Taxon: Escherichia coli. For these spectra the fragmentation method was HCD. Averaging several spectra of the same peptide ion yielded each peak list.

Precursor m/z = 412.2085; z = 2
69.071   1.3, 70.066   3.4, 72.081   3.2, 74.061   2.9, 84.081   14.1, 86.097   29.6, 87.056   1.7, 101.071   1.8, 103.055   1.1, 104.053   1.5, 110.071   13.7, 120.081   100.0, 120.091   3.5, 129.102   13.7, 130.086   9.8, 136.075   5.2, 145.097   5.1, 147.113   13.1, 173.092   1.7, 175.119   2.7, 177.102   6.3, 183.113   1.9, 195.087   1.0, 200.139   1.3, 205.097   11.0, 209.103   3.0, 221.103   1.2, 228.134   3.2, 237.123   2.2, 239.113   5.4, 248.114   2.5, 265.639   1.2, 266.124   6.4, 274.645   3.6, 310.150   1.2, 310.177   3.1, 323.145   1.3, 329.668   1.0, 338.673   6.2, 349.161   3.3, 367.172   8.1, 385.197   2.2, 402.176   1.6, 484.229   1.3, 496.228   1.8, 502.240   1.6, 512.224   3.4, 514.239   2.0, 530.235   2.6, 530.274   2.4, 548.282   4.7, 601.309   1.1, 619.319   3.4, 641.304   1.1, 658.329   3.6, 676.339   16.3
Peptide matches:
  FGAHTYK [99%]
PTMs: none
Theoretical neutral mass: 822.4024 Da
Matched intensity: 76%
Order not shown by the fragments: H4-T5
Matched peaks: 147.113 (y1), 310.177 (y2), 548.282 (y4), 274.645 (y4^2), 619.319 (y5), 676.339 (y6), 338.673 (y6^2), 205.097 (b2), 514.239 (b5), 129.102 (y1-18), 130.086 (y1-17), 530.274 (y4-18), 265.639 (y4-18^2), 601.309 (y5-18), 658.329 (y6-18), 329.668 (y6-18^2), 496.228 (b5-18), 177.102 (a2), 209.103 (internal AH), 221.103 (internal HT-18), 239.113 (internal HT), 266.124 (internal GAH), 310.150 (internal AHT), 367.172 (internal GAHT), 402.176 (internal HTY), 74.061 (T immonium), 84.081 (K-17 immonium), 110.071 (H immonium), 120.081 (F immonium), 136.075 (Y immonium)